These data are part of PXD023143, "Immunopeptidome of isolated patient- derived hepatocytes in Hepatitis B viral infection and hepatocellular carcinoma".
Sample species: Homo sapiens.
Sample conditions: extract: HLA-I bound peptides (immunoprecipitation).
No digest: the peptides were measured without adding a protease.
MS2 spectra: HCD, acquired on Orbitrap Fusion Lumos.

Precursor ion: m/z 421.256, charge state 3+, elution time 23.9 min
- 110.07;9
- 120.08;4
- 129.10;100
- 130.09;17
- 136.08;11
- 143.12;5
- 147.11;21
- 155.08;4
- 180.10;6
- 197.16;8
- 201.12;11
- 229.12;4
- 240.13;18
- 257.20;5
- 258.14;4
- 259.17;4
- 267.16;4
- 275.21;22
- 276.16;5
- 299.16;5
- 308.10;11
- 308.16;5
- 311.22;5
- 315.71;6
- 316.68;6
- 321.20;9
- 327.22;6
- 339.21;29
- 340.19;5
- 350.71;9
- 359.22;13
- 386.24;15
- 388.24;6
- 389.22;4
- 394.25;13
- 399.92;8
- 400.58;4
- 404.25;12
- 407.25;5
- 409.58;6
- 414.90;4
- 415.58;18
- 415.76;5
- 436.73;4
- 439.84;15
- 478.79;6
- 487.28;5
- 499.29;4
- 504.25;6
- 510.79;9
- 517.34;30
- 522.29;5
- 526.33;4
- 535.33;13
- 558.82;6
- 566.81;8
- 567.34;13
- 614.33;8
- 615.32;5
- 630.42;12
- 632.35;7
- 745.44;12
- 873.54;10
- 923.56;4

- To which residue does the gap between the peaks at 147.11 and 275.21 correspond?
  Gap: 128.10 | Match: lysine (K) | Residue mass: 128.09

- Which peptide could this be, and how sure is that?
  - KIM(+15.99)KDILEKK (0.99)

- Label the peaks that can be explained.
  y1-H2O 129.10, y4 517.34, y2 275.21, y1 147.11, precursor-NH3+++ 415.58, y1-NH3 130.09, y3-H2O 386.24, y9++ 567.34, y9-CH4SO++ 535.33, y6 745.44, y5 630.42, y3 404.25, y7 873.54, y8++ 510.79, precursor-CH4SO+++ 399.92, b5-H2O 614.33, b5 632.35, y9-NH3++ 558.82, y5++ 315.71, y8-CH4SO++ 478.79, b5++ 316.68, internal IM(+15.99)KD 504.25, b5-NH3++ 308.16, b5-NH3 615.32, y2-H2O 257.20, b8-CH4SO 923.56, y4++ 259.17, b3 389.22

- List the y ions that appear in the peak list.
  y1, y2, y3, y4, y5, y6, y7, y8 and y9.

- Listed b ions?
  b3 and b5.

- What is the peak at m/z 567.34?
  m/z 567.34 is identified as y9++, representing the last 9 residues (IMKDILEKK), charge 2+.